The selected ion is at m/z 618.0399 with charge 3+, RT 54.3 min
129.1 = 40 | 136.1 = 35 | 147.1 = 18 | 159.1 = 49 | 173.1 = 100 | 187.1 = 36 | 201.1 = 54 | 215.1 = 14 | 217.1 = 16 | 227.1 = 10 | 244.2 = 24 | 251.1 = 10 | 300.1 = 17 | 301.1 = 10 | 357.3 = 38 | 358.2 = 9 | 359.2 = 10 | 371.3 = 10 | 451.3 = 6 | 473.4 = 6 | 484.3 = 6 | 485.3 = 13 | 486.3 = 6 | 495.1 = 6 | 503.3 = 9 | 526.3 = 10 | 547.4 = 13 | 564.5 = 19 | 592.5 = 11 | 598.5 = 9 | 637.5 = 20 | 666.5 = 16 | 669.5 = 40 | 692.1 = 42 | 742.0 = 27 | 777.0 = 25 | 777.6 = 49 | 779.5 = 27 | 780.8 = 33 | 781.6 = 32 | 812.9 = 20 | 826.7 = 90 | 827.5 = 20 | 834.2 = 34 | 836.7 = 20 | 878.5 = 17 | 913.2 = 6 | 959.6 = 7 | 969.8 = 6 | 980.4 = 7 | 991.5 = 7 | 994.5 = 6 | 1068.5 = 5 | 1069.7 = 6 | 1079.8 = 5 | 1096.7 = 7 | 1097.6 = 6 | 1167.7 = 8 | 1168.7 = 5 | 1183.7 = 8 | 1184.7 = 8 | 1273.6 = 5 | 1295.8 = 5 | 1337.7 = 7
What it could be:
* SIVAVAQSHLTFIKPLK (confidence 0.99)
Chemical formula: C87H146N22O22 | Mass error: -0.2 ppm | Explained intensity: 45% | Cleavages seen: 11 of 16 | Measured neutral mass: 1851.098 Da
Fragment ions:
129.1,y1-H2O+
147.1,y1+
173.1,a2+
201.1,b2+
300.1,b3+
357.3,y3+
358.2,y3+ M+1
371.3,b4+
485.3,y4+
592.5,y10++
598.5,y5+
669.5,b7+
692.1,y12++
777.0,y14++
826.7,y15++
959.6,y8+
1096.7,y9+
1097.6,y9+ M+1
1183.7,y10+
1184.7,y10+ M+1

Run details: Source organism: Mus musculus. Enzyme: trypsin. Measured on Orbitrap Fusion (HCD). Low-resolution MS/MS; allow 0.5 m/z on fragment masses.